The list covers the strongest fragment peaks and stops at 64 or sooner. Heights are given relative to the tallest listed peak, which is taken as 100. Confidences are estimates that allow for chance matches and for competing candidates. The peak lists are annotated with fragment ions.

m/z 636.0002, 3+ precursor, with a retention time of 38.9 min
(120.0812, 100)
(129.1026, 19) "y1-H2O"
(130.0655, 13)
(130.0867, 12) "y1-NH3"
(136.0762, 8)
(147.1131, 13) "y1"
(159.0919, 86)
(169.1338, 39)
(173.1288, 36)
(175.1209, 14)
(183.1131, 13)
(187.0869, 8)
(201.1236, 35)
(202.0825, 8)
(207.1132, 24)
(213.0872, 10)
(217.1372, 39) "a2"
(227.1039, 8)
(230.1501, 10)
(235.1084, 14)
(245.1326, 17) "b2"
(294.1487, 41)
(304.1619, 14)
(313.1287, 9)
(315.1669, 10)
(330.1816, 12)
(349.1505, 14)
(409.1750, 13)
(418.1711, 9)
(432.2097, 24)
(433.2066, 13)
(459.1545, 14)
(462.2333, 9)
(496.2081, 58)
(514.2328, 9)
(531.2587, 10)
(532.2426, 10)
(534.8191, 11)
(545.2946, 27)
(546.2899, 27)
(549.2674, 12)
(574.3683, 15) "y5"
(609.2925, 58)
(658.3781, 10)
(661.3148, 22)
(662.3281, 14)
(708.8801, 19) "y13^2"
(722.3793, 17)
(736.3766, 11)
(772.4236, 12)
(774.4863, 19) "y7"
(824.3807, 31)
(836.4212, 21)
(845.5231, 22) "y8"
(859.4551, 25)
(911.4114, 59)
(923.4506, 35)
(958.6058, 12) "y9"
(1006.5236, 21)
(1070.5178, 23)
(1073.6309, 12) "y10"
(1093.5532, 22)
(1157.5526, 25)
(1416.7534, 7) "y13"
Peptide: IMASSPDMDLATVSALRK
Estimated confidence: very likely
Not ruled out: none
PTMs: none; Calculated monoisotopic mass: 1904.9700 Da; Share of listed intensity explained: 15%; Cleavages seen: 8 of 17; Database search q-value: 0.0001; Organism: Homo sapiens
Likely co-fragmented peptide: ISFSNIISDM(+15.99)K [z=2] - 201.12 b2 | 294.15 y2 | 409.18 y3 | 496.21 y4 | 549.27 b5 | 609.29 y5 | 722.38 y6 | 836.42 y7 | 923.45 y8 | 1070.52 y9 | 1157.55 y10

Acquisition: This sample is of Homo sapiens origin. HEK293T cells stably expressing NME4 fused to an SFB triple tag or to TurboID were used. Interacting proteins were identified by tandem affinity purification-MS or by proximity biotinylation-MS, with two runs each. Conditions of this sample: strain: HEK293T; material: cells; treatment: bait: NME4. Protease used: trypsin. Spectra from Q Exactive HF, fragmentation method HCD.